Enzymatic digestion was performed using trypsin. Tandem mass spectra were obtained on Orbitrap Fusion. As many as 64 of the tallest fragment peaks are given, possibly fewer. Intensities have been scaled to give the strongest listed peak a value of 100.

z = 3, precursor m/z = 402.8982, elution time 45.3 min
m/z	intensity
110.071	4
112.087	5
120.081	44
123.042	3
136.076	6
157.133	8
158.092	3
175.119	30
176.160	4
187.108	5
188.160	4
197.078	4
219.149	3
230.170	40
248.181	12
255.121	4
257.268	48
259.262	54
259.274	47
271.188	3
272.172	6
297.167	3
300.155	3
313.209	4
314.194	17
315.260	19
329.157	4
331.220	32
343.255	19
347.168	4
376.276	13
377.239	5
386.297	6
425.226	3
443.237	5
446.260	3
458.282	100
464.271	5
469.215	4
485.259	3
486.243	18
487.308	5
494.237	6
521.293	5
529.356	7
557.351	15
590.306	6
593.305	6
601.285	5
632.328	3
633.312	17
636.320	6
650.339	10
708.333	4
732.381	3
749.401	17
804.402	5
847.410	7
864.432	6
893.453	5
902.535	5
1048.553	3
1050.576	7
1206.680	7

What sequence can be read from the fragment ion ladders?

With m/z 402.8982 and charge 3+, the precursor has a neutral mass of 1205.673 Da.

y fragments, read from the C-terminus, starting with one water and one proton (19.018):
y1 175.119: +156.101 = R
y2 331.220: +156.101 = R
y ion 650.339: +319.119 = residues left unassigned
y ion 749.401: +99.062 = V
y ion 864.432: +115.031 = D
Final y -> MH+: 342.25 = L/I with the terminal +229.16

b ladder, read from the N-terminal end, beginning with a proton (1.007):
b1 343.255: +342.248 = L/I with the terminal +229.16
b2 458.282: +115.027 = D
b3 557.351: +99.069 = V

Sequence with mass gaps: [TMT6plex]-LDV<319.119>RR. I and L are not distinguished.

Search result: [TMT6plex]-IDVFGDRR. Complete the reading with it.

FGD weighs 319.117, for the gap of 319.119.
The whole peptide comes to 1205.672 Da, against 1205.673 measured.

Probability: 0.99
Fragment annotation:
* 112.09 = imm R-NH3
* 120.08 = imm F
* 158.09 = y1-NH3
* 175.12 = y1
* 230.17 = intact tag
* 313.21 = y2-H2O
* 314.19 = y2-NH3
* 315.26 = a1
* 329.16 = int. GDR
* 331.22 = y2
* 343.26 = b1
* 458.28 = b2
* 485.26 = y4-H2O
* 486.24 = y4-NH3
* 529.36 = a3
* 557.35 = b3
* 632.33 = y5-H2O
* 633.31 = y5-NH3
* 650.34 = y5
* 732.38 = y6-NH3
* 749.40 = y6
* 847.41 = y7-NH3
* 864.43 = y7
* 1206.68 = precursor